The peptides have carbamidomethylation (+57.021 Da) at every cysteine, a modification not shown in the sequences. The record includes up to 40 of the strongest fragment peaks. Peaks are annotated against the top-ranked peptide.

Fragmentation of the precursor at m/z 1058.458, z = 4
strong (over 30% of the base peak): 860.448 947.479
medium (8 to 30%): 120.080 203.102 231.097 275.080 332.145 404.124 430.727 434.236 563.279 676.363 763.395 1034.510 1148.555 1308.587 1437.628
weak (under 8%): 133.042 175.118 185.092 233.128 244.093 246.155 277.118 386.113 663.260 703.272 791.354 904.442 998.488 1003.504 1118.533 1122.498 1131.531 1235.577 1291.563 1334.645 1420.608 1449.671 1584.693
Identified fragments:
* 120.080 = imm F
* 133.042 = imm C(cam)
* 175.118 = y(1)+
* 185.092 = internal-SP
* 203.102 = a(2)+
* 231.097 = b(2)+
* 244.093 = internal-NE
* 246.155 = y(2)+
* 275.080 = internal-CN
* 277.118 = internal-EF
* 332.145 = b(3)+
* 386.113 = internal-CNE-H2O
* 404.124 = internal-CNE
* 430.727 = y(8)++
* 434.236 = y(4)+
* 563.279 = y(5)+
* 663.260 = internal-PYSEAD
* 676.363 = y(6)+
* 763.395 = y(7)+
* 860.448 = y(8)+
* 947.479 = y(9)+
* 1034.510 = y(10)+
* 1122.498 = b(10)+
* 1131.531 = y(11)-NH3+
* 1148.555 = y(11)+
* 1235.577 = b(11)+
* 1291.563 = y(12)-NH3+
* 1308.587 = y(12)+
* 1334.645 = b(12)+
* 1420.608 = y(13)-NH3+
* 1437.628 = y(13)+
* 1449.671 = b(13)+
* 1584.693 = y(14)+
Top candidate: TETPYSEADKIVDSM[Oxidation]NFGELCNEFECNSSPSIESTAR, probability 0.99
Modifications: oxidation on M15 | Formula: C175H268N46O70S3 | Share of listed intensity explained: 93% | Backbone bonds with an ion: 19 of 36

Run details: Sample organism: Lathyrus oleraceus. Conditions of this sample: material: chloroplast membrane fraction; extract: sucrose gradient membrane fraction, in-gel tryptic digest. Protease used: trypsin. The instrument in this experiment was Orbitrap Eclipse.